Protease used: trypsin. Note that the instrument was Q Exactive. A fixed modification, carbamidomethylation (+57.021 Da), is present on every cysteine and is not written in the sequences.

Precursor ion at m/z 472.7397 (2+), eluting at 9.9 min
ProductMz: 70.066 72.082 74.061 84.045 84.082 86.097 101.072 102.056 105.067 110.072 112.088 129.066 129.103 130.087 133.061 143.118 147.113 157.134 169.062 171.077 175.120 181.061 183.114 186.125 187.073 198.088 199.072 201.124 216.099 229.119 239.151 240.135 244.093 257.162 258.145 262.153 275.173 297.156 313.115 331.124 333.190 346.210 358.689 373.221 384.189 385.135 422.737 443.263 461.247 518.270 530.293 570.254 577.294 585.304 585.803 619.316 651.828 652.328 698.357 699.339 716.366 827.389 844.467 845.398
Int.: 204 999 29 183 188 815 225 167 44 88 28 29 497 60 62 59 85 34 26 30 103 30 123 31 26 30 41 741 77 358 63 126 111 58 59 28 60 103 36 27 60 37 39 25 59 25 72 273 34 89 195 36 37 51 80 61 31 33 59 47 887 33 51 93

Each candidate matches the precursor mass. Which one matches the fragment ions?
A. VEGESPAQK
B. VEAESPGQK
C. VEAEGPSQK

A.

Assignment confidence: 0.99
Peak assignments:
y1 +K: 147.113
y2 +Q: 275.173
y3 +A: 346.210
y4 +P: 443.263
y5 +S: 530.293
y7 +GE: 716.366
y8 +E: 845.398
b2 +VE: 229.119
y1-18: 129.103
y1-17: 130.087
y2-18: 257.162
y7-17: 699.339
y8-18: 827.389
a2: 201.124
a3: 258.145
int(EG-18): 169.062
int(EG): 187.073
int(PAQ): 297.156
int(SPAQ): 384.189
immonium P: 70.066
immonium V: 72.082
immonium E-18: 84.045
immonium K-17: 84.082
immonium Q: 101.072
immonium E: 102.056